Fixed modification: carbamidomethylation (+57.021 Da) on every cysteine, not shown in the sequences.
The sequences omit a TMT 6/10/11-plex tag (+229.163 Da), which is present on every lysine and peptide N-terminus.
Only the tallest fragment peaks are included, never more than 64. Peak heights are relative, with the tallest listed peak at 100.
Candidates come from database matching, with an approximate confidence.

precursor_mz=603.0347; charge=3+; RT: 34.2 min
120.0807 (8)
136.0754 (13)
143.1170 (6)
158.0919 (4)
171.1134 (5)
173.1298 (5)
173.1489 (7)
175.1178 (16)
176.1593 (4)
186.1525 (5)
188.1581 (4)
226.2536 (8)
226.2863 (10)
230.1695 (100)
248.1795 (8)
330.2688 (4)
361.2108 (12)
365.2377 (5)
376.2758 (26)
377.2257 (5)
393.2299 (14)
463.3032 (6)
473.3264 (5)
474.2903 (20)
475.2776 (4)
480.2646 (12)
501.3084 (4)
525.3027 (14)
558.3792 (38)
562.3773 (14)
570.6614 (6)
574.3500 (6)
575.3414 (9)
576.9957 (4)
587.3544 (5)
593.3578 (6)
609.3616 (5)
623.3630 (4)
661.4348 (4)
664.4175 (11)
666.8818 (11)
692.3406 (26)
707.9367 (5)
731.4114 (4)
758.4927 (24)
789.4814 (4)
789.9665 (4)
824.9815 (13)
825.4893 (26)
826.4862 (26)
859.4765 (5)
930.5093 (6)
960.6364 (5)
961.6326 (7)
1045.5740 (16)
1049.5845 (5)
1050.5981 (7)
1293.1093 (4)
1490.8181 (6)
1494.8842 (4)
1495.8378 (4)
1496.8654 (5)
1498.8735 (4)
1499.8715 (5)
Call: YSPDKPVSVK [99%]
Modified residues: only the fixed ones
Formula: C75[13C]12H142N15[15N]3O22
Monoisotopic mass: 1806.0860 Da
Explained intensity: 48%
Protein: Sodium bicarbonate cotransporter 3 (SLC4A7, Q9Y6M7)
Neutral mass: 1806.082 Da
Order taken from the database: P3-D4
Assignments: 136.0754 -> imm Y | 230.1695 -> tag ion | 365.2377 -> a1 | 376.2758 -> y1 | 393.2299 -> b1 | 480.2646 -> b2 | 525.3027 -> b5²⁺ | 558.3792 -> y6²⁺ | 562.3773 -> y3 | 623.3630 -> b7²⁺ | 661.4348 -> y4 | 664.4175 -> y8²⁺ | 666.8818 -> b8²⁺ | 692.3406 -> b4 | 707.9367 -> y9²⁺ | 758.4927 -> y5 | 1049.5845 -> b5

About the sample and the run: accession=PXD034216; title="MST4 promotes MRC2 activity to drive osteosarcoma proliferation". Organism of origin: Homo sapiens. Experimental condition: strain: SaOS-2; material: osteosarcoma cells; tmt mix: MST4 overexpression and empty vector control, three replicates each. Peptides were produced with trypsin as the protease. Run on Orbitrap Fusion, fragmented with HCD.